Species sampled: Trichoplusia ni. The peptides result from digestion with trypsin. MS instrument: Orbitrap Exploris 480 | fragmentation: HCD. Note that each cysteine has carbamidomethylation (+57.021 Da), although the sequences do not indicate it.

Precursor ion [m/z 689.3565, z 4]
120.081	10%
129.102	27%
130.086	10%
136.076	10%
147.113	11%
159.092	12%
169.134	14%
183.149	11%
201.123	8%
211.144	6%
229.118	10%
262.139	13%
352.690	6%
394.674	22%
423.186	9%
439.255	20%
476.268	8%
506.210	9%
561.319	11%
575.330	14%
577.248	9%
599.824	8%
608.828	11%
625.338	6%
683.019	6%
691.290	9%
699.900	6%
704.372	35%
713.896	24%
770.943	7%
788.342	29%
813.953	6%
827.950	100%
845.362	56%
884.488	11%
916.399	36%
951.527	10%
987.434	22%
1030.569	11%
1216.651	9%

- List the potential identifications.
  * VRTAFEPTKWPILDIAAGPNAEDDK [very high]

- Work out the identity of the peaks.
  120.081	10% b2-NH3^2
129.102	27% y1-H2O
130.086	10% y1-NH3
136.076	10% n/a
147.113	11% y1
159.092	12% Imm-W
169.134	14% n/a
183.149	11% PI-CO internal
201.123	8% LD-CO internal
211.144	6% PI internal
229.118	10% LD internal
262.139	13% y2
352.690	6% b6^2
394.674	22% y7^2
423.186	9% y8^2
439.255	20% PILD internal
476.268	8% b12^3
506.210	9% y4
561.319	11% n/a
575.330	14% b5
577.248	9% y5
599.824	8% b10-H2O^2
608.828	11% b10^2
625.338	6% n/a
683.019	6% n/a
691.290	9% y6
699.900	6% n/a
704.372	35% b6
713.896	24% b12^2
770.943	7% n/a
788.342	29% y7
813.953	6% n/a
827.950	100% b14^2
845.362	56% y8
884.488	11% b15^2
916.399	36% y9
951.527	10% n/a
987.434	22% y10
1030.569	11% b9
1216.651	9% b10

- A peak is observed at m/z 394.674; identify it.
  The peak at m/z 394.674 is the ion y7^2, which here means the last 7 residues (PNAEDDK), charge 2+.